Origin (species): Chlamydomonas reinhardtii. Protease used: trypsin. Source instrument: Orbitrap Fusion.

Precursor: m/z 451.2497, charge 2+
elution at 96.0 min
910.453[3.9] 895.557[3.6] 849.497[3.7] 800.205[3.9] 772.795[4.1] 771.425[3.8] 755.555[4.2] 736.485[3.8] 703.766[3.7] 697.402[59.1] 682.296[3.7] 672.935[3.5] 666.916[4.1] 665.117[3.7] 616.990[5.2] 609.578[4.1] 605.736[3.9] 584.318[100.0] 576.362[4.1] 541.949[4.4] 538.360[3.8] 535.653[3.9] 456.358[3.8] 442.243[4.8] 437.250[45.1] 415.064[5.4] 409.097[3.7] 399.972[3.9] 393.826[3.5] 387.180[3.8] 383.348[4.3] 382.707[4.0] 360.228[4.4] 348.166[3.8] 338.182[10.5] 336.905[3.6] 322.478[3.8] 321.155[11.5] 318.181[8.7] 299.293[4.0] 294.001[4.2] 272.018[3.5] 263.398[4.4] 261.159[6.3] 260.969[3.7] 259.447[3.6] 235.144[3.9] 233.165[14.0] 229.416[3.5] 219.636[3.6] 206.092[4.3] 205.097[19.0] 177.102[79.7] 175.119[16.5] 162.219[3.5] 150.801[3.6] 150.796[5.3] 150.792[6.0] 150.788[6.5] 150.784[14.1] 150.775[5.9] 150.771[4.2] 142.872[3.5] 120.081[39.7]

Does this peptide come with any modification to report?
Nope.

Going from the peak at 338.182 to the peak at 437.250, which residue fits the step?
Peak-to-peak difference 99.068; matches valine (V), residue mass 99.068.

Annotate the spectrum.
y1 at 175.119, y2 at 338.182, y3 at 437.250, y4 at 584.318, y5 at 697.402, b2 at 205.097, b3 at 318.181, y2-NH3 at 321.155, a2 at 177.102, precursor-H2O++ at 442.243, int. FL-CO at 233.165, int. FL at 261.159, int. LFV at 360.228, immonium F at 120.081

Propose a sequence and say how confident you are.
GFLFVYR, confident

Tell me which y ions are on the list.
y1, y2, y3, y4 and y5.

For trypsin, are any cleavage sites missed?
No, none.

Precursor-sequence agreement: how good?
Computed m/z 451.2502, giving -1.0 ppm error.